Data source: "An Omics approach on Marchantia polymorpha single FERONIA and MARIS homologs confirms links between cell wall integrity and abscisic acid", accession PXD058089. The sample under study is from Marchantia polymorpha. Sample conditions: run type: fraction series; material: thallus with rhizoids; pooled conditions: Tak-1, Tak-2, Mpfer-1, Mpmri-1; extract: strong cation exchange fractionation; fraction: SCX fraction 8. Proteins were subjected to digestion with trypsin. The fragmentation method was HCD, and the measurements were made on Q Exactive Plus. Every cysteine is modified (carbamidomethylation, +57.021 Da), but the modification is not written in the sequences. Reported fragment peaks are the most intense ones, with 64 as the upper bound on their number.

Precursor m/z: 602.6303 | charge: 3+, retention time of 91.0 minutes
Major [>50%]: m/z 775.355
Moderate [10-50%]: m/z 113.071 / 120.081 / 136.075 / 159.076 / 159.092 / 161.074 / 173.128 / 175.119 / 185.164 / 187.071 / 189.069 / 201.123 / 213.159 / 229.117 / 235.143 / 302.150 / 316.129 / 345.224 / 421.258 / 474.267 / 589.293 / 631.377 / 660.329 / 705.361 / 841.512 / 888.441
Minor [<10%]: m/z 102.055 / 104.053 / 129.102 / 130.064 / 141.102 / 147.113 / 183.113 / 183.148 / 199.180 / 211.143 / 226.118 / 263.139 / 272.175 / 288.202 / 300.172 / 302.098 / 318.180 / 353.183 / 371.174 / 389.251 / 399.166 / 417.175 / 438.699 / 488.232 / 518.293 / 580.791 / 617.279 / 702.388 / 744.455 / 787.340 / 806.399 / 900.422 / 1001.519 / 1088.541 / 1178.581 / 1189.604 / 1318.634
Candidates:
1) GMLWETSLLDADEGIR (0.99)
Mods: none
Formula: C78H124N20O27S
Precursor mass error: +1.4 ppm
Matched intensity: 64%
Neutral mass: 1804.869 Da
Residues the ladder does not order: G1-M2, T6-S7
Marked peaks: 102.055 [immonium E]; 104.053 [immonium M]; 159.076 [int(DA-CO)]; 159.092 [immonium W]; 161.074 [a2]; 173.128 [int(SL-CO)]; 175.119 [y1]; 183.113 [int(SL-H2O)]; 187.071 [int(DA)]; 189.069 [b2]; 201.123 [int(SL)]; 229.117 [int(LD)]; 272.175 [int(LW-CO)]; 288.202 [y2]; 300.172 [int(LW)]; 302.098 [int(DAD)]; 302.150 [b3]; 316.129 [int(WE)]; 345.224 [y3]; 399.166 [int(WET-H2O)]; 417.175 [int(WET)]; 474.267 [y4]; 488.232 [b4]; 589.293 [y5]; 617.279 [b5]; 660.329 [y6]; 775.355 [y7]; 787.340 [b7-H2O]; 888.441 [y8]; 900.422 [b8-H2O]; 1001.519 [y9]; 1189.604 [y11]; 1318.634 [y12]
Further peaks fit a co-eluting peptide: YVADMINSAPLLETLR (3+), giving 263.139 [b2]; 389.251 [y3]; 518.293 [y4]; 631.377 [y5]; 744.455 [y6]; 841.512 [y7]